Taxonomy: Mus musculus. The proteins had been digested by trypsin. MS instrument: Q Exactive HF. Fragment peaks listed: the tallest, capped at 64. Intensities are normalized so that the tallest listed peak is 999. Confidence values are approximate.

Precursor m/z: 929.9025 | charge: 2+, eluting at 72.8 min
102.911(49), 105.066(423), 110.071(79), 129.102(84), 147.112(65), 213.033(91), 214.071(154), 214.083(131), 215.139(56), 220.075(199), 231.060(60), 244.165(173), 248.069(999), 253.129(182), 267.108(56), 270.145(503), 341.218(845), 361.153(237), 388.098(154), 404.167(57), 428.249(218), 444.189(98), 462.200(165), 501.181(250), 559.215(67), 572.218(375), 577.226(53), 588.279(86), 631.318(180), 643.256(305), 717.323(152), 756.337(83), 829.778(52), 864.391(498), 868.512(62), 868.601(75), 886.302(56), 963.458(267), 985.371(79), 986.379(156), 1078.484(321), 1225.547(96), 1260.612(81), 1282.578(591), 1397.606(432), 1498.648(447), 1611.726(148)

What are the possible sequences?
1. SC(cam)LTN(deam)GFDVFEC(cam)SPPK - very high, 99%

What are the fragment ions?
y1 +K	147.112
y2 +P	244.165
y3 +P	341.218
y4 +S	428.249
y5 +C(cam)	588.279
y6 +E	717.323
y7 +F	864.391
y8 +V	963.458
y9 +D	1078.484
y10 +F	1225.547
y11 +G	1282.578
y12 +N(deam)	1397.606
y13 +T	1498.648
y14 +L	1611.726
b2 +SC(cam)	248.069
b3 +L	361.153
b4 +T	462.200
b5 +N(deam)	577.226
y1-H2O	129.102
b4-H2O	444.189
b5-H2O	559.215
a2	220.075
internal LT	215.139

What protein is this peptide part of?
Coronin-2A (Coro2a, Q8C0P5), residues 462 to 477.